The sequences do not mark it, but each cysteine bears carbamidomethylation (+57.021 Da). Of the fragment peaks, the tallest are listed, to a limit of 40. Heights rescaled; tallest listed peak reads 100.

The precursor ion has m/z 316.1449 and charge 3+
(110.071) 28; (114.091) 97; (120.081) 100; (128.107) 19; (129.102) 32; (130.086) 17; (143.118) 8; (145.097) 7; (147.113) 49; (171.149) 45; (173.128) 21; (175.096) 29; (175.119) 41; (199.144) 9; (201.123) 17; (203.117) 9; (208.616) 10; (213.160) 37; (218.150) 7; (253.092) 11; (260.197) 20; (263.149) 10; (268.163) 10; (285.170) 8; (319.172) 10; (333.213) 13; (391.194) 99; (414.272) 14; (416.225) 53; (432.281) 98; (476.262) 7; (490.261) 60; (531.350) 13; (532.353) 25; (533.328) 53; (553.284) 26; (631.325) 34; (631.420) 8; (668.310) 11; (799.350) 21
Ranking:
1. FMDHPSGR | 0.99
Modifications: none; Formula: C40H59N13O12S; Calculated monoisotopic mass: 945.4127 Da; Error: +0.2 ppm; Explained intensity: 25%; Bonds covered: 6 of 7; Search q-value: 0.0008; Order not shown by the fragments: S6-G7
Annotated peaks: [(110.071, "Imm-H"), (120.081, "Imm-F"), (175.119, "y1+"), (208.616, "y4++"), (319.172, "y3+"), (416.225, "y4+"), (553.284, "y5+"), (668.310, "y6+"), (799.350, "y7+")]

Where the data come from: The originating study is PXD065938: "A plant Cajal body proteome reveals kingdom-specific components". The biological material was derived from Nicotiana benthamiana. Experimental condition: material: leaf nuclear fractions and isolated Cajal bodies; extract: fluorescence-activated sorted nuclei and particles, crosslink reversed; method: label-free, Orbitrap Exploris 480, top20 HCD; pooled peak list. The proteins underwent trypsin digestion. Fragments with a clear isotope pattern were recalculated as singly charged ions.